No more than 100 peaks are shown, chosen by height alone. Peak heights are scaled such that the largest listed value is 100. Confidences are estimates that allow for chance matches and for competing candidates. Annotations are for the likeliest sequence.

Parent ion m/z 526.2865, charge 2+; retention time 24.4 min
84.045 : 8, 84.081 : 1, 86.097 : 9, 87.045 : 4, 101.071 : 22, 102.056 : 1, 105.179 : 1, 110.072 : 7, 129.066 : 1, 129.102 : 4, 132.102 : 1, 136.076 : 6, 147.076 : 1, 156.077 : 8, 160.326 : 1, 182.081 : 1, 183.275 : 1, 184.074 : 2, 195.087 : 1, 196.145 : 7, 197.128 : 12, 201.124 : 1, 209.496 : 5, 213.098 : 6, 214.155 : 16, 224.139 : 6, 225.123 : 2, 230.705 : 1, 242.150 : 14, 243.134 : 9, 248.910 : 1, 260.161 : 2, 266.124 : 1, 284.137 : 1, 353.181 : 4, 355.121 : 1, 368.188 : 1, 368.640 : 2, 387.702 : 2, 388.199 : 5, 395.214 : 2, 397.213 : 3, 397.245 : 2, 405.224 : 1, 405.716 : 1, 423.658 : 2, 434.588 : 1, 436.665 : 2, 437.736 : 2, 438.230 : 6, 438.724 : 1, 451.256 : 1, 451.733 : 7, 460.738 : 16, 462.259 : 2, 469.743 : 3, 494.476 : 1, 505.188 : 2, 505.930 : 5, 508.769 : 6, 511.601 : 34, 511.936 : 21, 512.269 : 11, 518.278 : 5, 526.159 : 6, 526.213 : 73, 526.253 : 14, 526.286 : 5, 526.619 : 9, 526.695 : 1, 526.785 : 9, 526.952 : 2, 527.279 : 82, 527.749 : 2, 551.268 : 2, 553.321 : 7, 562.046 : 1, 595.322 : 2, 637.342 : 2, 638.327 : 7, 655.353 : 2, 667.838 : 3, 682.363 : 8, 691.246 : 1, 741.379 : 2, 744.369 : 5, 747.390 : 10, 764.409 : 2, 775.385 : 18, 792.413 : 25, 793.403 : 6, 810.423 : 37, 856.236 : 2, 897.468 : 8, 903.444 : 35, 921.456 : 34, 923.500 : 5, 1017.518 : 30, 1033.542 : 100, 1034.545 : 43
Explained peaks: 132.102 y1+ +L, 260.161 y2+ +Q, 553.321 y4+ +RH, 682.363 y5+ +E, 810.423 y6+ +Q, 405.716 y6++, 923.500 y7+ +L, 462.259 y7++, 242.150 b2+ +QL, 655.353 b5+ +QER, 792.413 b6+ +H, 460.738 b7++ +Q, 243.134 y2-NH3+, 793.403 y6-NH3+, 224.139 b2-H2O+, 225.123 b2-NH3+, 353.181 b3-NH3+, 637.342 b5-H2O+, 638.327 b5-NH3+, 775.385 b6-NH3+, 387.702 b6-H2O++, 388.199 b6-NH3++, 903.444 b7-NH3+, 451.733 b7-H2O++, 101.071 a1+, 214.155 a2+, 526.286 prec++, 266.124 int(HQ), 551.268 int(QERH), 84.045 Imm-E-H2O, 86.097 Imm-L/I, 102.056 Imm-E, 110.072 Imm-H
Peptide call: QLQERHQL (very high, 99%)
Mods: none
Molecular formula: C44H74N16O14
Monoisotopic mass: 1050.5570 Da
Mass error: +1.3 ppm
Share of listed intensity explained: 32%
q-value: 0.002
Precursor neutral mass: 1050.558 Da
Residues whose order the peaks leave open: none

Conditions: Organism: Homo sapiens. Conditions of this sample: material: lung tumor tissue; clinical group: non-small cell lung carcinoma; extract: MHC class I immunoprecipitation (W6/32), eluted peptides. A protease was not used on the sample before the peptides were measured. The experiment used orbitrap as its mass spectrometer.